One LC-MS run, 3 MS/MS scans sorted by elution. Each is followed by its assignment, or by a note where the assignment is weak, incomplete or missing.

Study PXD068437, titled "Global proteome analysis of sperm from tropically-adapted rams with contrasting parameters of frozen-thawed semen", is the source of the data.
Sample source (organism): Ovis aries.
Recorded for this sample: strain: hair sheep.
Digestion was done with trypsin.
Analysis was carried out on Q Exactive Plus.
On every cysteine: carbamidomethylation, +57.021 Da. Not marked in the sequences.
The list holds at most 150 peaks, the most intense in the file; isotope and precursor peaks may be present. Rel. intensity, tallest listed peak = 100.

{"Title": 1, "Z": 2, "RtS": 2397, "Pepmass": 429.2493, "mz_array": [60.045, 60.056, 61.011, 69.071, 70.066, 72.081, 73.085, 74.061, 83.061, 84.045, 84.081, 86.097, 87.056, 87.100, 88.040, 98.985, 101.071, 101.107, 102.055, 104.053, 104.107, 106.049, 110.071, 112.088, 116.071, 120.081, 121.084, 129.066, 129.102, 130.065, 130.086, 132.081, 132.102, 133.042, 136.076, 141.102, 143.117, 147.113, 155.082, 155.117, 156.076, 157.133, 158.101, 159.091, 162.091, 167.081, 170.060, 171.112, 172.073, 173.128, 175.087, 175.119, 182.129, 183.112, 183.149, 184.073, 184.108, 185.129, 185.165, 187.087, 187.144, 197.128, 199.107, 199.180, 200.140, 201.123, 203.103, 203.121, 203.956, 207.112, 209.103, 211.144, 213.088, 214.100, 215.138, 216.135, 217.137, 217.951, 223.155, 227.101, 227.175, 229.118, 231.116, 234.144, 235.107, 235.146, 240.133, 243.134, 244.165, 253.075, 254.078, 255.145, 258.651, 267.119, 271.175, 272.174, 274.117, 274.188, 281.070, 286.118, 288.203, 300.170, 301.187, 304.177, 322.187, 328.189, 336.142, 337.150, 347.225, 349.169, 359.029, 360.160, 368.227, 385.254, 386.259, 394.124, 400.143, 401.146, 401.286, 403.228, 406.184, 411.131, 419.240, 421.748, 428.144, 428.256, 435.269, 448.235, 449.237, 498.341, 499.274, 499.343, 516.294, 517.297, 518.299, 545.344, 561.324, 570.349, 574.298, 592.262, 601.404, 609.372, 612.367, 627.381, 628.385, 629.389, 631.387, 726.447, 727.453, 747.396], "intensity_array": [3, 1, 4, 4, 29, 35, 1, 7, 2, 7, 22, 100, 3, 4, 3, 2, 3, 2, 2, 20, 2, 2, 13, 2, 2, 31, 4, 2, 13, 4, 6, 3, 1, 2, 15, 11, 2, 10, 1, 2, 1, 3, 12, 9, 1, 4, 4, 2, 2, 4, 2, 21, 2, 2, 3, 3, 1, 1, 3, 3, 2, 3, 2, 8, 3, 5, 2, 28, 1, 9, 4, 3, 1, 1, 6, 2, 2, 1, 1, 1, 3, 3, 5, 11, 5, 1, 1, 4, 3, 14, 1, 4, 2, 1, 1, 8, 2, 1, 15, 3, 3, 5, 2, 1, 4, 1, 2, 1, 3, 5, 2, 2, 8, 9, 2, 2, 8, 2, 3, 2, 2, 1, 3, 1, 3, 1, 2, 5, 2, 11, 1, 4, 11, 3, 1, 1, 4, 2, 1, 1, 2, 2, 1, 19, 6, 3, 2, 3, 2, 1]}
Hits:
1) MVELPLR [90%]
Bond coverage: 6 of 6
Fragment ions:
| m/z | ion |
|---|---|
| 70.066 | imm(P) |
| 72.081 | imm(V) |
| 73.085 | imm(V) isotope |
| 84.045 | imm(E-H2O) |
| 86.097 | imm(L/I) |
| 87.100 | imm(L/I) isotope |
| 102.055 | imm(E) |
| 104.053 | imm(M) |
| 112.088 | imm(R-NH3) |
| 175.119 | y1 |
| 183.149 | internal LP-CO |
| 201.123 | internal VE-CO |
| 203.121 | a2 |
| 211.144 | internal LP |
| 215.138 | internal EL-CO |
| 229.118 | internal VE |
| 231.116 | b2 |
| 243.134 | internal EL |
| 271.175 | y2-NH3 |
| 288.203 | y2 |
| 360.160 | b3 |
| 368.227 | y3-NH3 |
| 385.254 | y3 |
| 386.259 | y3 isotope |
| 498.341 | y4 |
| 499.343 | y4 isotope |
| 609.372 | y5-H2O |
| 627.381 | y5 |
| 628.385 | y5 isotope |
| 629.389 | y5 2nd isotope |
| 726.447 | y6 |
| 727.453 | y6 isotope |

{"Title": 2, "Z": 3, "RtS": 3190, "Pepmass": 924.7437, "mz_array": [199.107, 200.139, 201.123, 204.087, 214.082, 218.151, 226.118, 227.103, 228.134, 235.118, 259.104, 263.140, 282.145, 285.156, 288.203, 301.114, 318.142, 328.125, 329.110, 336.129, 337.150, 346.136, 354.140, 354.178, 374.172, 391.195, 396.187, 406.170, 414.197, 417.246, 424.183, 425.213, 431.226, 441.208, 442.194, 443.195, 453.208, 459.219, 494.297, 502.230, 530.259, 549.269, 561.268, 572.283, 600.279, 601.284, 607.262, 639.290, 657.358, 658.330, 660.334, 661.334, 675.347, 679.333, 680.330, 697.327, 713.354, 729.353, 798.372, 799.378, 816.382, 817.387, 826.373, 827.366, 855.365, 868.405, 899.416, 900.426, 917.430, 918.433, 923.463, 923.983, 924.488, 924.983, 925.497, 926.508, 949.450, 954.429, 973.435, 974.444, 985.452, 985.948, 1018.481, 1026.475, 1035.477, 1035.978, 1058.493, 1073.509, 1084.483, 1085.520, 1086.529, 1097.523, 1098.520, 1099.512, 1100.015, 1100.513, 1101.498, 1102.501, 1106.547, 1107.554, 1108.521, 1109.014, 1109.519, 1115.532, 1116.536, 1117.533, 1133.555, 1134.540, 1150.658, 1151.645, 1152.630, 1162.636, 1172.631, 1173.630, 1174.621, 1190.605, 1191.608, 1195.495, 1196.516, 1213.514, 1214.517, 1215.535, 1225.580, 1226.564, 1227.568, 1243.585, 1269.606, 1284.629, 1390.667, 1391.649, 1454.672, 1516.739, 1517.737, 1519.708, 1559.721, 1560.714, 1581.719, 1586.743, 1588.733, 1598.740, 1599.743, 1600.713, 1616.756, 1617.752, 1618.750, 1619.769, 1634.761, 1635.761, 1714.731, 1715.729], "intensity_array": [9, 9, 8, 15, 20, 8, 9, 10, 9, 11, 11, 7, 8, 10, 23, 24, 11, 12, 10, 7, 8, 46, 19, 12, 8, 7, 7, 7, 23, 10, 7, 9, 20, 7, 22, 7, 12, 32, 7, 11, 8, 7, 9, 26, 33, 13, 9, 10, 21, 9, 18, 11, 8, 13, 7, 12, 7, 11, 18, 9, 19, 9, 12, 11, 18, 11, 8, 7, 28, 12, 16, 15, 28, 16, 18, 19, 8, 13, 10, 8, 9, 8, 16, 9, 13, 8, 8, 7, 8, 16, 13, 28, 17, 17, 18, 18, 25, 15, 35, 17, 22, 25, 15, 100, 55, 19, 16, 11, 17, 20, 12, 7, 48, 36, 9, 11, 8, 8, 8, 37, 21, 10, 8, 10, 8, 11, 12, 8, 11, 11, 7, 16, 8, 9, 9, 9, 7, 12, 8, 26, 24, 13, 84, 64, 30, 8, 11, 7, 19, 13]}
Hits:
1) SSGNIFVSEHPEFQPTTSS(+79.97)NEEIR [90%]
2) SSGNIFVSEHPEFQPTTS(+79.97)SNEEIR [10%]
Bond coverage: 7 of 23
Fragment ions under the best match:
| m/z | ion |
|---|---|
| 214.082 | b3-H2O |
| 259.104 | internal SGN |
| 285.156 | internal GNI |
| 288.203 | y2 |
| 318.142 | a4 |
| 328.125 | b4-H2O |
| 329.110 | b4-NH3 |
| 336.129 | internal SEH-H2O |
| 346.136 | b4 |
| 354.140 | internal SEH |
| 374.172 | internal PEF |
| 417.246 | y3 |
| 431.226 | a5 |
| 441.208 | b5-H2O |
| 442.194 | b5-NH3 |
| 443.195 | b5-NH3 isotope |
| 453.208 | internal VSEH |
| 459.219 | b5 |
| 502.230 | internal PEFQ |
| 607.262 | y10 2+ |
| 660.334 | y5 |
| 661.334 | y5 isotope |
| 729.353 | y6-H3PO4 |
| 816.382 | y7-H3PO4 |
| 817.387 | y7-H3PO4 isotope |
| 917.430 | y8-H3PO4 |
| 918.433 | y8-H3PO4 isotope |
| 985.452 | y17-H3PO4 2+ |
| 985.948 | y17-H3PO4 2+ isotope |
| 1018.481 | y9-H3PO4 |
| 1058.493 | b10 |
| 1108.521 | y19-H3PO4 2+ |
| 1109.014 | y19-H3PO4 2+ isotope |
| 1109.519 | y19-H3PO4 2+ 2nd isotope |
| 1115.532 | y10-H3PO4 |
| 1116.536 | y10-H3PO4 isotope |
| 1117.533 | y10-H3PO4 2nd isotope |
| 1195.495 | y10-H2O |
| 1213.514 | y10 |
| 1214.517 | y10 isotope |
| 1243.585 | y11-H3PO4 |
| 1390.667 | y12-H3PO4 |
| 1519.708 | y13-H3PO4 |
| 1559.721 | b14 |
| 1560.714 | b14 isotope |
| 1616.756 | y14-H3PO4 |
| 1617.752 | y14-H3PO4 isotope |
| 1618.750 | y14-H3PO4 2nd isotope |
| 1714.731 | y14 |
| 1715.729 | y14 isotope |

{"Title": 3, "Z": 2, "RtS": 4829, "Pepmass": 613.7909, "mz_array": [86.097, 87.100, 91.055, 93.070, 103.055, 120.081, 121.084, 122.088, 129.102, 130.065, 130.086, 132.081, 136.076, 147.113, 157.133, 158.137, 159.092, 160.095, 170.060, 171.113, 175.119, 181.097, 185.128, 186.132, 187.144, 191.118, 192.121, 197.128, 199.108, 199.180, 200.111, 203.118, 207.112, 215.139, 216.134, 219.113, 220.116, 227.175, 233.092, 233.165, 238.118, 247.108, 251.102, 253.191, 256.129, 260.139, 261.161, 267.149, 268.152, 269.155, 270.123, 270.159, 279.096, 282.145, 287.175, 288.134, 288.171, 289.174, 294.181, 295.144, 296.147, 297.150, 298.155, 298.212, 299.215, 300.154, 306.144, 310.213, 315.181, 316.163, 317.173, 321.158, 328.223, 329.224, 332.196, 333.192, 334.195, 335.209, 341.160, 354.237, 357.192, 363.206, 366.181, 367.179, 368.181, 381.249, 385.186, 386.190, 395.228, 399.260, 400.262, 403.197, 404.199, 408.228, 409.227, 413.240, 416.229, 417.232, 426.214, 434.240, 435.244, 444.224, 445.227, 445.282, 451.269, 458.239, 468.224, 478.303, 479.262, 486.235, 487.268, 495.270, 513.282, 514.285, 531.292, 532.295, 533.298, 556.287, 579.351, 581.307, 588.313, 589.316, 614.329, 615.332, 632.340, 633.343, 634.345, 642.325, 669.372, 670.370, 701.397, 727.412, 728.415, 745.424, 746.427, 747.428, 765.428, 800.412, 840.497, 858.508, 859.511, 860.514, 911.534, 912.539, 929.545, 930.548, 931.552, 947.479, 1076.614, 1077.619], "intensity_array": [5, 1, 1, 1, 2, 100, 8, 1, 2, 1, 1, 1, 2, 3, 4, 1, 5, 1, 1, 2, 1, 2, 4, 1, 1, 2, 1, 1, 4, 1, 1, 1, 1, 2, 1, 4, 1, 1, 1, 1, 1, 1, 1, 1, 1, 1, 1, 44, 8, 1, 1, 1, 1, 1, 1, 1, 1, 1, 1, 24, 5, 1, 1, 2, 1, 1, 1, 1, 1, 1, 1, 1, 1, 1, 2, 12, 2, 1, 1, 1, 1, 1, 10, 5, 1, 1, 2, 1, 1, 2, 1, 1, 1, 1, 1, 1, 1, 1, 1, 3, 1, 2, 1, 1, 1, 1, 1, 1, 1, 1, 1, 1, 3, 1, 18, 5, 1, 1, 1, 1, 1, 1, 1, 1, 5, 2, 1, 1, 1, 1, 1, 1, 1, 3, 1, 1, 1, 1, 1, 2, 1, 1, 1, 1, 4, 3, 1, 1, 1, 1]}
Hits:
1) YDFMIFAYR via the M+1 peak [30%]
2) other [70%]
Fragment ions:
| m/z | ion |
|---|---|
| 86.097 | imm(L/I) |
| 87.100 | imm(L/I) isotope |
| 120.081 | imm(F) |
| 121.084 | imm(F) isotope |
| 122.088 | imm(F) 2nd isotope |
| 136.076 | imm(Y) |
| 175.119 | y1 |
| 251.102 | a2 |
| 279.096 | b2 |
| 321.158 | y2-NH3 |
| 332.196 | internal IFA |
| 556.287 | y4 |
| 669.372 | y5 |
| 670.370 | y5 isotope |
| 800.412 | y6 |
| 947.479 | y7 |